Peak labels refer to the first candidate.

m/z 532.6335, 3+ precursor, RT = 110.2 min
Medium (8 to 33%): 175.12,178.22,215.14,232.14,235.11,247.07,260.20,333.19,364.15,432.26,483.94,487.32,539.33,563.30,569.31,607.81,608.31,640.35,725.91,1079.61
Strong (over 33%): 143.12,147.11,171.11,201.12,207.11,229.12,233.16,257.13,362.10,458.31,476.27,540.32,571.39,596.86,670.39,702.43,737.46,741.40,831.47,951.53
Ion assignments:
mz,ion
147.11,y1 +K
260.20,y2 +L
487.32,y4 +NL
737.46,y6 +HI
1079.61,y9 +DNL
540.32,y9(2+)
596.86,y10(2+) +L
670.39,y11(2+) +F
257.13,b3 +AGQ
725.91,y12-17(2+)
Candidates: {"AGQFLDNLHINLLK": "99%"}
Modified residues: none; Formula: C73H118N20O20; Monoisotopic mass: 1594.8831 Da; Intensity explained: 23%; Cleavages seen: 7 of 13; Species: Homo sapiens; Precursor neutral mass: 1594.879 Da; Stretches of unproven order: A1-Q3, D6-L8, H9-I10, N11-L12

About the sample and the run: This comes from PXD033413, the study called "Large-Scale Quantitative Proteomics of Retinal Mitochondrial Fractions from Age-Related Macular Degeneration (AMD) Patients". The biological material was derived from Homo sapiens. Sample details: material: retinal pigment epithelium, organelle-enriched fraction; clinical group: early AMD (Minnesota Grading System stage 2). The peptides come from proteins digested with trypsin. Instrument | Orbitrap Fusion Lumos.